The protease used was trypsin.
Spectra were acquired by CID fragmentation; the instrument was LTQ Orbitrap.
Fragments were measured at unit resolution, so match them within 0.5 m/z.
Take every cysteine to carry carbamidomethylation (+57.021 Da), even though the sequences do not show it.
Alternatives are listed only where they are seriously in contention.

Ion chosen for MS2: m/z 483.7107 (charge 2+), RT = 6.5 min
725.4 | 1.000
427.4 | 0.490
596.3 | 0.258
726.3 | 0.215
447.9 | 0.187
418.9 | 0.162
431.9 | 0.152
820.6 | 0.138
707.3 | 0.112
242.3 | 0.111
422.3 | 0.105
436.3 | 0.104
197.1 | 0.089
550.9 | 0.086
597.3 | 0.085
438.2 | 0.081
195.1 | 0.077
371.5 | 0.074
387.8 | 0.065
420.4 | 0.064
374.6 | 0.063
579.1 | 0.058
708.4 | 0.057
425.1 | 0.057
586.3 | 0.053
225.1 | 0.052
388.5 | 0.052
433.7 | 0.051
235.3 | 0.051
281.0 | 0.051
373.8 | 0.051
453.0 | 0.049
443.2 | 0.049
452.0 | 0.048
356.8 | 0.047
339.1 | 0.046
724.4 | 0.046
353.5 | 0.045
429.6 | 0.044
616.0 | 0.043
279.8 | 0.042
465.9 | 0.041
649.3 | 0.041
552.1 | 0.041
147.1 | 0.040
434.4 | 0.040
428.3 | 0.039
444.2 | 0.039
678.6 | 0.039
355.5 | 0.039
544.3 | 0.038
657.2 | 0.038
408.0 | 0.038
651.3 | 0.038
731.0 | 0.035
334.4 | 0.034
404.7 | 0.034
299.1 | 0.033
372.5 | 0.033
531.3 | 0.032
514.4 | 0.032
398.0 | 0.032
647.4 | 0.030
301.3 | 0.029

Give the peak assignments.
[(725.4, "y5"), (427.4, "y6++"), (596.3, "y4"), (726.3, "y5 M+1"), (707.3, "y5-H2O"), (242.3, "b2"), (436.3, "y3"), (597.3, "y4 M+1"), (708.4, "y5-H2O M+1"), (531.3, "b4"), (514.4, "b4-NH3")]

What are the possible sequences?
- LKECCEK | firm, 98%